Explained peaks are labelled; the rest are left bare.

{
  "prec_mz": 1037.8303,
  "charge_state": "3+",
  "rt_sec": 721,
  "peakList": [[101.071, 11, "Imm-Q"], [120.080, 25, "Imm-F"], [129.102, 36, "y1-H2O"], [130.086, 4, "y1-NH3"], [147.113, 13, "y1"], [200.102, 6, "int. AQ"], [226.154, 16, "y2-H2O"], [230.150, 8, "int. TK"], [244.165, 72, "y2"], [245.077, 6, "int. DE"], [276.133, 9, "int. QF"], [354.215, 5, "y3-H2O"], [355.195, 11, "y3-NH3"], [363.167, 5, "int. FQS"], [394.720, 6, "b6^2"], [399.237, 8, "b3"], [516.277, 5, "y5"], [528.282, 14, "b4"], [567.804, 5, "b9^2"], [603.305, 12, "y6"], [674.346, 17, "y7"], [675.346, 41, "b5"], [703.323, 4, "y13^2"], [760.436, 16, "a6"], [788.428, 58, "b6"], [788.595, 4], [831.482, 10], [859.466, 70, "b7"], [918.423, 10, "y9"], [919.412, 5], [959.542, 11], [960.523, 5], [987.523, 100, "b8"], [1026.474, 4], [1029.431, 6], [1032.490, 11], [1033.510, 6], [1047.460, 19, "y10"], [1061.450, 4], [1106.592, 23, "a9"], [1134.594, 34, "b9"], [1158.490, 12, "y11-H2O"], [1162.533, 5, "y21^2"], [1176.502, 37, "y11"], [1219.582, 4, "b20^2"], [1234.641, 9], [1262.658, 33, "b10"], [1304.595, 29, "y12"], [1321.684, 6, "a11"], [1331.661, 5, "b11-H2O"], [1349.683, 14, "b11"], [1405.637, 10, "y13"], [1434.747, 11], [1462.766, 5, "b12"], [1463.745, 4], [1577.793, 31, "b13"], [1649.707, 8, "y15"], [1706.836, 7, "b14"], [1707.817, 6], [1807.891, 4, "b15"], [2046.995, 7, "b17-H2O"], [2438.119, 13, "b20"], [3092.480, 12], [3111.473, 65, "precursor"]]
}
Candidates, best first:
#1 RIEEFLAQFQSLDETKEEEDASGSQPK, 0.99
Mods: none; Elemental formula: C133H207N35O51; Monoisotopic mass: 3110.4680 Da; Precursor error: +0.3 ppm; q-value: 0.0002; Observed mass: 3110.469 Da; Residues the ladder does not order: R1-E3, E19-D20, G23-Q25

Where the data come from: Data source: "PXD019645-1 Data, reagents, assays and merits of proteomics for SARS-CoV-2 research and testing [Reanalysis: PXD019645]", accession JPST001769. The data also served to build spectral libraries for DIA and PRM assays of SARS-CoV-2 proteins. Digestion protease: trypsin. Instrument | Orbitrap Fusion Lumos.